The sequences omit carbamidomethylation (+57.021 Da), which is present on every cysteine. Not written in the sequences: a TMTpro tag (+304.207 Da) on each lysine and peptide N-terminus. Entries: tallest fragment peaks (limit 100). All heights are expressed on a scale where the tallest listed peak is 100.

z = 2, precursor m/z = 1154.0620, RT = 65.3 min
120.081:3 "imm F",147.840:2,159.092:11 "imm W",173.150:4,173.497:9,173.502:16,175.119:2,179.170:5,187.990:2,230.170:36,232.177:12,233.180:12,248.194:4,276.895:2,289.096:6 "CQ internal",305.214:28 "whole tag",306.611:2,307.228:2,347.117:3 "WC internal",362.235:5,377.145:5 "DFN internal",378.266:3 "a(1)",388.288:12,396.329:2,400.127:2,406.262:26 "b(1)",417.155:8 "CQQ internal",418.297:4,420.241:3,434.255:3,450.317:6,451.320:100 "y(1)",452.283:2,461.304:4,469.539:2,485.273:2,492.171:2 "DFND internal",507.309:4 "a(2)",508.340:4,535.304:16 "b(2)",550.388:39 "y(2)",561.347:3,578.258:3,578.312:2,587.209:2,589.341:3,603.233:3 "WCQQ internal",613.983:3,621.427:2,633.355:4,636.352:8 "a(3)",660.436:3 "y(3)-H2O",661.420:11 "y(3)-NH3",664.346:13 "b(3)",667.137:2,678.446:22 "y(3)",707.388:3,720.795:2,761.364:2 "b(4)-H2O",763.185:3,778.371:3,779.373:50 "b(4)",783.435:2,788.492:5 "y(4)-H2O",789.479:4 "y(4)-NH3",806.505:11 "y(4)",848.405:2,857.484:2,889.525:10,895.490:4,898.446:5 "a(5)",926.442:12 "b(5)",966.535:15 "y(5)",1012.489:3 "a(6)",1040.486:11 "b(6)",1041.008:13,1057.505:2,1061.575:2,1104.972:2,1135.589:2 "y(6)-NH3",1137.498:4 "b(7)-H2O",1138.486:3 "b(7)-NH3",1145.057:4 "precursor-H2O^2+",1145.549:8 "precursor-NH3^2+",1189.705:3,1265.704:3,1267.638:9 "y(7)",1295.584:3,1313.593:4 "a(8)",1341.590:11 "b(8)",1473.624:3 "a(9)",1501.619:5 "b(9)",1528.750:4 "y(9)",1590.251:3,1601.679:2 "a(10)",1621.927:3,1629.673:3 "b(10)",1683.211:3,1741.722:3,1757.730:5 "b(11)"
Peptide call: TEEDFNDWCQQVK
Match probability: 99%
Lower-ranked matches: none in contention
Elemental formula: C88[13C]14H153N21[15N]4O33S | Theoretical neutral mass: 2306.1134 Da | Bond coverage: 11 of 12 | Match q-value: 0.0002 | Protein: Cysteine protease ATG4B (Atg4b, A0A0G2QC33) | Residues: 325-337 | Taxon: Rattus norvegicus | Neutral mass: 2306.109 Da

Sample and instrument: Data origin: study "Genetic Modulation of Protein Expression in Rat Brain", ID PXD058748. The origin of the sample is Rattus norvegicus. Recorded for this sample: material: whole brain. Digestion: trypsin. The instrument was Orbitrap Fusion, and the fragmentation method was HCD.